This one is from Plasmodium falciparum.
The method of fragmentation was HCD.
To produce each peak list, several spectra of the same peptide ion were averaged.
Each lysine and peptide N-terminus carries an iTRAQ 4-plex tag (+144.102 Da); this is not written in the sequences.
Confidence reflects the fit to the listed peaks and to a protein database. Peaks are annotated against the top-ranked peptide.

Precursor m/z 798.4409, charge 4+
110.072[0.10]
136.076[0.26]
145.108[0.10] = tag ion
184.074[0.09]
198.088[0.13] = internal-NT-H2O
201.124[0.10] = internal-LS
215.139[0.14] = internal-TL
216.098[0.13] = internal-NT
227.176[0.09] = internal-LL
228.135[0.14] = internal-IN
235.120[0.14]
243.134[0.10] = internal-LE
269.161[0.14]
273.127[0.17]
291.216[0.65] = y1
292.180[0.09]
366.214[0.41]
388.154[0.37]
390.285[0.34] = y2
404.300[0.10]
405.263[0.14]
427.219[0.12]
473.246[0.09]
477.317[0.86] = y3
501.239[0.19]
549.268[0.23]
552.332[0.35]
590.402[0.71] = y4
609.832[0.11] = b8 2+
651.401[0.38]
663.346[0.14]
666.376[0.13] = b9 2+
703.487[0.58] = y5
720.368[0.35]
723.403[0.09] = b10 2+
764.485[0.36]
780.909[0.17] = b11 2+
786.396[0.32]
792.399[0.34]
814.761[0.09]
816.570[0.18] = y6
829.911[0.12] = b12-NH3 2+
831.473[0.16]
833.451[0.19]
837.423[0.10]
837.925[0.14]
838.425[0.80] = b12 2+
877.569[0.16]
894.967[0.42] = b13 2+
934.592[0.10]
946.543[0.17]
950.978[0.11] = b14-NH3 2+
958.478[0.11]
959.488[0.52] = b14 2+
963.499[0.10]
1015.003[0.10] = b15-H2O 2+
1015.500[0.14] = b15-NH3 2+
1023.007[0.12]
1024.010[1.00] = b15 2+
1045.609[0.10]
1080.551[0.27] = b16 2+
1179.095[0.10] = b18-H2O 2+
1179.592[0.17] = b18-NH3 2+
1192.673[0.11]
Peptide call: TTEEKINNLNDDLEELNTLLLSVK
Estimated confidence: very high, 99%
Mods: only the fixed ones; Molecular formula: C130[13C]9H236N33[15N]3O48; Backbone bonds with an ion: 15 of 23; Residues the ladder does not order: T1-N8, N17-T18